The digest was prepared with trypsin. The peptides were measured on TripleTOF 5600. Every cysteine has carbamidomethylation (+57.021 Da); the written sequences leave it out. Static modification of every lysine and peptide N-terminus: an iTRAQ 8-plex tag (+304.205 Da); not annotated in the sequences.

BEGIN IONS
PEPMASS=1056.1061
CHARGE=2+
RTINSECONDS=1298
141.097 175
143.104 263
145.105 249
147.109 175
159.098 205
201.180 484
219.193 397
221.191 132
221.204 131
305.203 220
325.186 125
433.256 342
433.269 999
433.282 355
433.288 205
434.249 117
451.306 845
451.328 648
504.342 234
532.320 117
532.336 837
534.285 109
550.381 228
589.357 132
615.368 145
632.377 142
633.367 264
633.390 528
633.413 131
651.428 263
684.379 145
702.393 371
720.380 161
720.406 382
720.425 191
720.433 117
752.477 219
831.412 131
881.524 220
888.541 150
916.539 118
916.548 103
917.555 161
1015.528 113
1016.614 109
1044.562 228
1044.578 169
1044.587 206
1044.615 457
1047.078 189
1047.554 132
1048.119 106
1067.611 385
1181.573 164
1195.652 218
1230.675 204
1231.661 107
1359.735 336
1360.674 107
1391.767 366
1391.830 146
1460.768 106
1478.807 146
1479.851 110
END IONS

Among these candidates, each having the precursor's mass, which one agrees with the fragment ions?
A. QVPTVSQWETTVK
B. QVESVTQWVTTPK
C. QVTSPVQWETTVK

Option: C; peptide: QVTSPVQWETTVK.

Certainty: 99%
Assigned peaks: 550.381 = y2+ | 651.428 = y3+ | 752.477 = y4+ | 881.524 = y5+ | 1067.611 = y6+ | 1195.652 = y7+ | 1391.767 = y9+ | 1478.807 = y10+ | 433.269 = b1+ | 532.336 = b2+ | 633.390 = b3+ | 720.425 = b4+ | 916.539 = b6+ | 1044.587 = b7+ | 1230.675 = b8+ | 1359.735 = b9+ | 1460.768 = b10+ | 633.413 = y3-H2O+ | 615.368 = b3-H2O+ | 504.342 = a2+ | 888.541 = a6+ | 1047.078 = precursor-H2O++ | 325.186 = internal PVQ